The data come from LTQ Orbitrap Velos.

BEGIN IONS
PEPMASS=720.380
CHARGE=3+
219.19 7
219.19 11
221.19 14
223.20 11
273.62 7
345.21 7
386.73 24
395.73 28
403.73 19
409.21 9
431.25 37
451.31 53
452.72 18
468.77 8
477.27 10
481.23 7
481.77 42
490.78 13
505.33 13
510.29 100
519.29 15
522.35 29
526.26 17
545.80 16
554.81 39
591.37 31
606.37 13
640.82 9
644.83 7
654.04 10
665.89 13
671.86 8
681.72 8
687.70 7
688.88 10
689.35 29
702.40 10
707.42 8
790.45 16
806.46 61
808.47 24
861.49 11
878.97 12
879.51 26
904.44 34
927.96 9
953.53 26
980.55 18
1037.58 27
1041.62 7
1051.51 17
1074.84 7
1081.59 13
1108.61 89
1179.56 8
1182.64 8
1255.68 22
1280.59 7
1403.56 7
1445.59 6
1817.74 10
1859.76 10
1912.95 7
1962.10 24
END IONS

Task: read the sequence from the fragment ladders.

From precursor m/z 720.380 and charge 3+, the neutral mass comes to 2158.118 Da.

y ladder from the C-terminus, baseline water + proton = 19.018:
y1 451.31: +432.29 = K(+304.21)
y2 522.35: +71.04 = A
y3 689.35: +167.00 = S(+79.97)
y5 904.44: +215.09 = a gap consistent with N + T, or Q + S
y6 1051.51: +147.07 = F
y ion 1179.56: +128.05 = a gap consistent with Q, or A + G
y ion 1280.59: +101.03 = T
From the last y ion to the intact peptide (MH+): 878.54 = residues not identified by this step

b series from the N-terminal end, starting value H+ (1.007):
b2 505.33: +504.32 = a gap consistent with L/I + S, or T + V, after taking off the terminal +304.21
b3 606.37: +101.04 = T
b4 707.42: +101.05 = T
b5 808.47: +101.05 = T
b6 879.51: +71.04 = A
b7 980.55: +101.04 = T
b8 1037.58: +57.03 = G
b9 1108.61: +71.03 = A
b10 1255.68: +147.07 = F

Together the steps give [504.32 Da]TTTATGAF[215.09 Da]S[Phospho]AK[iTRAQ8plex], with each open stretch written as its mass.

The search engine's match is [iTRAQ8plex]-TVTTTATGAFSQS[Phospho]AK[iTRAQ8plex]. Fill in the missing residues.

Gap 504.32 -> [iTRAQ8plex]-TV (504.321)
Gap 215.09 -> SQ (215.091)
Whole peptide: calculated 2158.113 Da, measured 2158.118.

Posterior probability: 99%
Fragment assignments: b9 1108.61, y5-H3PO4 806.46, y1 451.31, y5 904.44, y3-H3PO4 591.37, y2 522.35, y3 689.35, b8 1037.58, b6 879.51, y6-H3PO4 953.53, b5 808.47, b10 1255.68, y5-H3PO4(2+) 403.73, b7 980.55, y5(2+) 452.72, y6 1051.51, y6(2+) 526.26, b5-H2O 790.45, y8-H3PO4 1081.59, b3 606.37, b2 505.33, b6-H2O 861.49, y6-H3PO4(2+) 477.27, y9(2+) 640.82, y4(2+) 409.21, y8 1179.56, y9-H3PO4 1182.64, b4 707.42, y9 1280.59